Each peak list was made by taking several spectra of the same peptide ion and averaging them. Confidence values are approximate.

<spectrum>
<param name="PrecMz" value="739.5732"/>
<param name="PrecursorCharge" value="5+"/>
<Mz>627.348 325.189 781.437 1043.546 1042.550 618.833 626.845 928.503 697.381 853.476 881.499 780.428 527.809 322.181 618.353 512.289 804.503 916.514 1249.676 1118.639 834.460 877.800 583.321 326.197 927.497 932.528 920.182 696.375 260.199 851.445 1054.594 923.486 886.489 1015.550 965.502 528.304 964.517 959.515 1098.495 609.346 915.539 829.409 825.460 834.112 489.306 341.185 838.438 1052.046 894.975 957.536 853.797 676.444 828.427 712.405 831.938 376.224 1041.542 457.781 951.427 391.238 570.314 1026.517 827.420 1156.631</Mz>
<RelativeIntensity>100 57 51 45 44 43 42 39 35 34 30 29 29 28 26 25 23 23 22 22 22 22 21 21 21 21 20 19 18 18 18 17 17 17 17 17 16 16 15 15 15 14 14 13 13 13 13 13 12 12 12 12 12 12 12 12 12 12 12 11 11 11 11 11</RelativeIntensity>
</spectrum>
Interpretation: QFPNIDNAYMELGTNRADAVLHDTPNILYFIK
How sure: 60%
Alternative assignments: anything else, 40%
Ions assigned: 260.199 (y2), 570.314 (y4), 829.409 (b7), 834.112 (y22+++), 834.460 (y22+++ M+1), 877.800 (y23+++), 1041.542 (y18-H2O++)

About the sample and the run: Material from Escherichia coli was analysed. Fragmented using HCD.